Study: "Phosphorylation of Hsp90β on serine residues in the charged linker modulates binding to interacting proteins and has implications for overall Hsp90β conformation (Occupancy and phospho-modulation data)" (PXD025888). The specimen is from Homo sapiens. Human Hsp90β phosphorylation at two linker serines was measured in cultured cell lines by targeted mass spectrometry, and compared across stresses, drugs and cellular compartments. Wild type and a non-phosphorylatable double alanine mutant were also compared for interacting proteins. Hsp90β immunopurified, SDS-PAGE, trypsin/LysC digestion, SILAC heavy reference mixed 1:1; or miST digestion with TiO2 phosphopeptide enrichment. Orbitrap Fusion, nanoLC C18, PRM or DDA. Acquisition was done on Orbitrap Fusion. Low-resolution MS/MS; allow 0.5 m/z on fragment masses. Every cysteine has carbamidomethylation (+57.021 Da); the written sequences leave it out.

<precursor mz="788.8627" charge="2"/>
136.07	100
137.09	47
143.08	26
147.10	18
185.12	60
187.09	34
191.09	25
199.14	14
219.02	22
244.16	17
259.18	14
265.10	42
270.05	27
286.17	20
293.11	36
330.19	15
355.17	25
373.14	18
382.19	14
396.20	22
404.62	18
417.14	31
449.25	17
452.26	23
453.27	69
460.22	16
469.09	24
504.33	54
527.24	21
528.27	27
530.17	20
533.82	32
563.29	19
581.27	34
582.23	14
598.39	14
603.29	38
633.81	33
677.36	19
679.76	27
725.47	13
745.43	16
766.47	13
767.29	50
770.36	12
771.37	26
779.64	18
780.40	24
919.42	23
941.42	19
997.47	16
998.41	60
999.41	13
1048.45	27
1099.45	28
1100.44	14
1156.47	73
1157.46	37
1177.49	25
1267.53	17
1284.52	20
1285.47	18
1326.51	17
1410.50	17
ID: SMYEEEINETR[Label:13C(6)15N(4)]R[Label:13C(6)15N(4)], confident
Elemental formula: C51[13C]12H101N11[15N]8O25S
Mass error: +0.4 ppm
Explained intensity: 28%
Taxon: Homo sapiens
Measured neutral mass: 1575.711 Da
Residues whose order the peaks leave open: E5-N8, T10-R11
Peak identities:
185.12  y1
452.26  y3
581.27  y4
533.82  y8^2
598.39  y9^2
679.76  y10^2
745.43  y11^2
219.02  b2
382.19  b3
563.29  y4-18
677.36  y5-18
919.42  y7-18
1048.45  y8-18
1177.49  y9-18
191.09  a2
136.07  Y immonium
582.23  y4 M+1